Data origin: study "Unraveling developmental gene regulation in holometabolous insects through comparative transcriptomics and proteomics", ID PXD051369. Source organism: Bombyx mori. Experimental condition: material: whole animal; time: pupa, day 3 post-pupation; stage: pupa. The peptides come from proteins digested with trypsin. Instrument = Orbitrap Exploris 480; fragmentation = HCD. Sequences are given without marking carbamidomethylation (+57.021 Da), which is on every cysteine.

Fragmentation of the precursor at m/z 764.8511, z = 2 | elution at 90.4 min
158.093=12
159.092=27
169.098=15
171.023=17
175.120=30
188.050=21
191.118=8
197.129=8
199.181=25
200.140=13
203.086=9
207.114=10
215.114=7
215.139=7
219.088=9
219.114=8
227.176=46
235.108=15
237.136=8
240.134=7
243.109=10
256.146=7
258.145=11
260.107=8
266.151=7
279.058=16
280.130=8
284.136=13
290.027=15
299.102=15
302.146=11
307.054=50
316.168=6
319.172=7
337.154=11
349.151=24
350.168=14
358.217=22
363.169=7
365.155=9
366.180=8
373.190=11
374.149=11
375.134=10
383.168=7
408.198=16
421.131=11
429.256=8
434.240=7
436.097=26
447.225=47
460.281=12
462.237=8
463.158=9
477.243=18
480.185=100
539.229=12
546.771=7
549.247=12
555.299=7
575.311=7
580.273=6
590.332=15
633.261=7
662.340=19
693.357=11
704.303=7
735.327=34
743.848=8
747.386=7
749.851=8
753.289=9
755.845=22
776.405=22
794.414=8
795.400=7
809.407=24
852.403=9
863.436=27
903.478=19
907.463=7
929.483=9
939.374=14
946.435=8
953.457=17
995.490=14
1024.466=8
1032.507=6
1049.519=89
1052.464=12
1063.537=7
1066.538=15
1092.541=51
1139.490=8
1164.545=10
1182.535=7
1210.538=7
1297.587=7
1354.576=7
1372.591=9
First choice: RGEDWSWLSASGR with a sodium ion in place of a proton (+21.982 Da) (unlocalised) [fairly confident, 90%]
Protein: IGF-like peptide (IGFLP, B9A0V1)
Protein's organism: Bombyx mori
Ions assigned: 175.12: y1 | 319.17: y3 | 477.24: y5 | 590.33: y6 | 776.41: y7 | 863.44: y8 | 1049.52: y9 | 1164.55: y10 | 1372.59: y12 | 365.16: b3 | 480.19: b4 | 753.29: b6 | 939.37: b7 | 1052.46: b8 | 1139.49: b9 | 1210.54: b10 | 1354.58: b12 | 158.09: y1-NH3 | 215.11: y2-NH3 | 302.15: y3-NH3 | 373.19: y4-NH3 | 1032.51: y9-NH3 | 463.16: b4-NH3 | 1024.47: a8 | 1182.54: a10 | 755.85: p-H2O++ | 159.09: imm W